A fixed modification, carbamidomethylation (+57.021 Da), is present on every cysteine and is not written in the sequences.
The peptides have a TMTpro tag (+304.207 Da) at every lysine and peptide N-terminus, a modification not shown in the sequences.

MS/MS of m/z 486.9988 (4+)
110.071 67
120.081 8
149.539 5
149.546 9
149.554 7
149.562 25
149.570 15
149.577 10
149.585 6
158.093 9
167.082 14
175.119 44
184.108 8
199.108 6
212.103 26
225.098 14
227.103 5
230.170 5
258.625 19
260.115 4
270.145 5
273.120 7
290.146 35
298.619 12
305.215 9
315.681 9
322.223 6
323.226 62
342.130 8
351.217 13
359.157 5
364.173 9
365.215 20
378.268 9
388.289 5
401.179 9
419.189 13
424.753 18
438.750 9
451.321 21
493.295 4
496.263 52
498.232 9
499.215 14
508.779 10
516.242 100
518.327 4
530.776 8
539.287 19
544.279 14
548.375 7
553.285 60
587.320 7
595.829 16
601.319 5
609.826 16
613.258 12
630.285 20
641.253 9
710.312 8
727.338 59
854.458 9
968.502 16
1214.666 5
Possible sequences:
#1 HSTVFDNLPNPEDR	0.99
Mods: only the fixed ones; Elemental formula: C78[13C]7H130N22[15N]2O28; Monoisotopic mass: 1943.9662 Da; Explained intensity: 64%; Cleavages seen: 11 of 13; Neutral mass: 1943.966 Da; Order not shown by the fragments: H1-T3
Peak identities:
* 175.12 = y1
* 290.15 = y2
* 419.19 = y3
* 516.24 = y4
* 258.63 = y4(2+)
* 630.29 = y5
* 727.34 = y6
* 364.17 = y6(2+)
* 315.68 = b3(2+)
* 365.22 = b4(2+)
* 438.75 = b5(2+)
* 496.26 = b6(2+)
* 553.29 = b7(2+)
* 609.83 = b8(2+)
* 158.09 = y1-NH3
* 273.12 = y2-NH3
* 401.18 = y3-H2O
* 498.23 = y4-H2O
* 499.22 = y4-NH3
* 613.26 = y5-NH3
* 710.31 = y6-NH3
* 544.28 = b7-H2O(2+)
* 601.32 = b8-NH3(2+)
* 184.11 = PN-CO internal
* 199.11 = PE-CO internal
* 212.10 = PN internal
* 227.10 = PE internal
* 342.13 = PED internal
* 110.07 = Imm-H
* 120.08 = Imm-F
* 305.22 = tag ion

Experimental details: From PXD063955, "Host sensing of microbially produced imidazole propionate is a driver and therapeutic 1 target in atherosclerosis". The sample was prepared from Mus musculus. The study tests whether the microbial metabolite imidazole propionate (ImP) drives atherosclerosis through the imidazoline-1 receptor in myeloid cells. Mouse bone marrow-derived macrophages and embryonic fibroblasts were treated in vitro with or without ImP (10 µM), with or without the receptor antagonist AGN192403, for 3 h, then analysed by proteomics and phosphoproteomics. Digestion: trypsin. MS/MS on Orbitrap Fusion, fragmentation by HCD.